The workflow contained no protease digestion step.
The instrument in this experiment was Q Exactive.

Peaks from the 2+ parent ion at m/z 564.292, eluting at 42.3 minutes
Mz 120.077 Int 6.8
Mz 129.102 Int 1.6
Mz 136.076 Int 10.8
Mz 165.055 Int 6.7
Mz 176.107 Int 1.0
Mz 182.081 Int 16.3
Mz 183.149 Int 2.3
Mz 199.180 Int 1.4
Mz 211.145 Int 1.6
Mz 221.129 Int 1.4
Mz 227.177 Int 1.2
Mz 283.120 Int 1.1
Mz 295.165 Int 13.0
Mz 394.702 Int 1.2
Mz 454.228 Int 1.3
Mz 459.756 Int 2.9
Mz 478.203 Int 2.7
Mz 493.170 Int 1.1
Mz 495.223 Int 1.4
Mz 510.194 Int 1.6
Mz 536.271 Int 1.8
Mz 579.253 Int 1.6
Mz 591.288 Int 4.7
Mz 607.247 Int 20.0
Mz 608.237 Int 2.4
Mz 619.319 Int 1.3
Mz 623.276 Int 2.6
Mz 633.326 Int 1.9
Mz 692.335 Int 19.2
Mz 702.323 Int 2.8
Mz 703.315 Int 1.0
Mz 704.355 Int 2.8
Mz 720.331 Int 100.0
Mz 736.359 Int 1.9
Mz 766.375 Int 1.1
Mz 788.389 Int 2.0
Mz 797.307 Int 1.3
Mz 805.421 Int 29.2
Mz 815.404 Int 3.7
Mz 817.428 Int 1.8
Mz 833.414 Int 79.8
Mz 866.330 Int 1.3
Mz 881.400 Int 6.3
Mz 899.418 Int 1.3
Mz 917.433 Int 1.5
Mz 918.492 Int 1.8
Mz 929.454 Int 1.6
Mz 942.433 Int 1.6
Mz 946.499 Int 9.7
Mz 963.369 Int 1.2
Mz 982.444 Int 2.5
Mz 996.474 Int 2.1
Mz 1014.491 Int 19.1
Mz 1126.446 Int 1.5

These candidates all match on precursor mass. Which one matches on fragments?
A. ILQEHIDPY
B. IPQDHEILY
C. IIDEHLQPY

B fits best.

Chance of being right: 0.99
Peak identities: 720.331 (b6), 833.414 (b7), 805.421 (a7), 607.247 (int. PQDHE), 692.335 (a6), 1014.491 (y8), 182.081 (y1), 295.165 (y2), 136.076 (Y immonium), 946.499 (b8), 591.288 (b5), 815.404 (b7-H2O), 702.323 (b6-H2O), 478.203 (int. PQDH), 183.149 (a2), 996.474 (y8-H2O), 510.194 (int. QDHE), 211.145 (b2), 917.433 (y7), 495.223 (int. DHEI), 199.180 (int. IL-CO), 454.228 (b4), 899.418 (y7-H2O), 227.177 (int. IL)